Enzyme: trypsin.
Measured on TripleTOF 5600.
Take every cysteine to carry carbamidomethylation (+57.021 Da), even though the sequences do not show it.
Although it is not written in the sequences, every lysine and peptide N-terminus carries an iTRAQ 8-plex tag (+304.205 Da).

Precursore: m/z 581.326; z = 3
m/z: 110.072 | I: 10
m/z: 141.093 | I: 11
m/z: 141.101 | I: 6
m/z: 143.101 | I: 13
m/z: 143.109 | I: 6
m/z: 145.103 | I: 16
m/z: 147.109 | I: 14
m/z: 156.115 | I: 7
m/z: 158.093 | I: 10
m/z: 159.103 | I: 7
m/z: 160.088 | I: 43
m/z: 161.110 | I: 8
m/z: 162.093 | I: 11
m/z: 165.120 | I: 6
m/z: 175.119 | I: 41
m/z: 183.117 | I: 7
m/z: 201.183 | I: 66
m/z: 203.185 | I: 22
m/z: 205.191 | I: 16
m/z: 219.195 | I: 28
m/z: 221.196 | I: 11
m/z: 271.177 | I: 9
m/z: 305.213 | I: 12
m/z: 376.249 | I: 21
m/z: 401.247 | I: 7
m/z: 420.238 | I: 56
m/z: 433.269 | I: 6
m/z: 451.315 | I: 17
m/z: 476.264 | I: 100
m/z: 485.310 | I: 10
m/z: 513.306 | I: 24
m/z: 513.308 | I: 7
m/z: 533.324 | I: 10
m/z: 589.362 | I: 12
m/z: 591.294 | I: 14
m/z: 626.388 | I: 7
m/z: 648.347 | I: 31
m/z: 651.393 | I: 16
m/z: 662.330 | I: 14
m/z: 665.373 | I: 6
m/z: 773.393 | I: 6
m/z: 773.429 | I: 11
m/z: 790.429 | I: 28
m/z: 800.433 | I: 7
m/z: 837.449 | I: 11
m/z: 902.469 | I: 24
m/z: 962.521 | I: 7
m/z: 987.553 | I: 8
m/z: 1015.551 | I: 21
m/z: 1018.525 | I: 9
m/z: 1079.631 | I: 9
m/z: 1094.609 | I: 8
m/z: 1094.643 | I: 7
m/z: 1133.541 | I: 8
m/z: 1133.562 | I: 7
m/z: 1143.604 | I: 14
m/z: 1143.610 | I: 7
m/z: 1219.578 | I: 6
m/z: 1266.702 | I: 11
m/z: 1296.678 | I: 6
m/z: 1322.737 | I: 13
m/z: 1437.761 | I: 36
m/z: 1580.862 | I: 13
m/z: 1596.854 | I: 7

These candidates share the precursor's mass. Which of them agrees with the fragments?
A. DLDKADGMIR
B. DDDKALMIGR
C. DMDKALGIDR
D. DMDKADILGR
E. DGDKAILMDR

Answer: A

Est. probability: 0.99
Explained peaks: 175.119 (y1), 476.264 (y4), 591.294 (y5), 662.330 (y6), 1094.643 (y7), 1322.737 (y9), 420.238 (b1), 533.324 (b2), 648.347 (b3), 1266.702 (b6), 158.093 (y1-NH3), 271.177 (y2-NH3), 1437.761 (b8-NH3), 305.213 (tag ion)